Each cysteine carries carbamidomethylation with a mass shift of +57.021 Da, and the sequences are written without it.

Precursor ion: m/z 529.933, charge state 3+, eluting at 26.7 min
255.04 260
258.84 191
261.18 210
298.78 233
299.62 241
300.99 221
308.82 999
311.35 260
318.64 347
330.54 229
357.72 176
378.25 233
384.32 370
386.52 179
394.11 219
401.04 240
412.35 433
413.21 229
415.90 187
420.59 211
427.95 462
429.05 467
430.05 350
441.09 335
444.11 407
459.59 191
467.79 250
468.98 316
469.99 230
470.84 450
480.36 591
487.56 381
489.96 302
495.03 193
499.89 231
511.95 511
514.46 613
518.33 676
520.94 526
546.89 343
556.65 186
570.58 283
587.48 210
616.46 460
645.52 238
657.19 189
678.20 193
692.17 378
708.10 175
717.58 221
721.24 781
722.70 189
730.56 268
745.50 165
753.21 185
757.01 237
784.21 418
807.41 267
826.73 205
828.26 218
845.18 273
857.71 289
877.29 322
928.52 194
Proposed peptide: VAQMVDITNPQDTR - probable
PTMs: none
Calculated mass: 1586.7723 Da
Backbone bonds with an ion: 3 of 13
Protein match: 3-aminobutyryl-CoA ammonia lyase (kal_1, A0A136WGP9)
Precursor neutral mass: 1586.777 Da
Order not fixed by the main ion series: V1-Q3, M4-N9, P10-D12, T13-R14
Marked peaks: y5(2+) (308.82), y5 (616.46), y11(2+) (645.52), b12(2+) (657.19)

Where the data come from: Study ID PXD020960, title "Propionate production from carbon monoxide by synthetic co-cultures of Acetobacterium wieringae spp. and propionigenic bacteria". Organisms in this study: Acetobacterium wieringae and Anaerotignum neopropionicum DSM 3847. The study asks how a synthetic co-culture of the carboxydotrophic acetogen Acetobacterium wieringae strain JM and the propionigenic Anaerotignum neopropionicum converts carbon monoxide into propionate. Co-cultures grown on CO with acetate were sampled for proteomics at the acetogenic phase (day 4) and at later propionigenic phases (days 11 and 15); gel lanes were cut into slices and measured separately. The sample: strain: Acetobacterium wieringae strain JM + Anaerotignum neopropionicum DSM 3847; material: cell pellet; treatment: carbon monoxide with 20 mM acetate; medium: basal medium with 1 mM formate, 0.1 g/L yeast extract, 20 mM acetate, CO/N2/CO2 (50:30:20) headspace; time: day 15; extract: SDS lysate, in-gel trypsin digest; fraction: gel slice 4. The digesting enzyme was trypsin. Fragmentation was carried out by CID, with LTQ Orbitrap as the instrument. Fragment m/z values are accurate only to about 0.5.